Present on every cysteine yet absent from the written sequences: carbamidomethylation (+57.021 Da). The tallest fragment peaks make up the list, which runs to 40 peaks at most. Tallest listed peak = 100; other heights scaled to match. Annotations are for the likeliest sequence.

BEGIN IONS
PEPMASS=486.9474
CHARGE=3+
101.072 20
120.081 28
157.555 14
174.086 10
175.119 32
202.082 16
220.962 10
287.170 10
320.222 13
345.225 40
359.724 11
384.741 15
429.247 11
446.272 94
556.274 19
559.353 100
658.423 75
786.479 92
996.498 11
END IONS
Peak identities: 101.07 -> immonium Q; 174.09 -> a2; 175.12 -> y1; 202.08 -> b2; 287.17 -> a3; 345.23 -> y3; 384.74 -> y7-H2O++; 429.25 -> y4-NH3; 446.27 -> y4; 556.27 -> b6-H2O; 559.35 -> y5; 658.42 -> y6; 786.48 -> y7
Candidate sequences:
  NSIASTVQVLTGIR (0.99)
Modifications: none; Chemical formula: C62H111N19O21; Calculated monoisotopic mass: 1457.8202 Da; Intensity explained: 86%; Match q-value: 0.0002; Source protein: Acetylxylan esterase (BKM63_19750, A0A1J7CF87); Position in protein: 249-262; Protein's organism: Flavobacterium johnsoniae; Observed mass: 1457.820 Da; Residues the ladder does not order: N1-S2, I3-V7, G12-I13

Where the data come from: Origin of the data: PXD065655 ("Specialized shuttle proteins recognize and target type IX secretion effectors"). Species of origin: Flavobacterium johnsoniae. Conditions of this sample: strain: CJ1827 (streptomycin-resistant derivative of ATCC 17061); material: cell lysate; medium: Casitone Yeast Extract (CYE); extract: anti-GFP co-immunoprecipitation after DSSO cross-linking. Proteins were digested with trypsin. Which instrument? Q Exactive Plus. Multiply charged fragments may be listed at their singly charged m/z, since the data were charge-deconvoluted.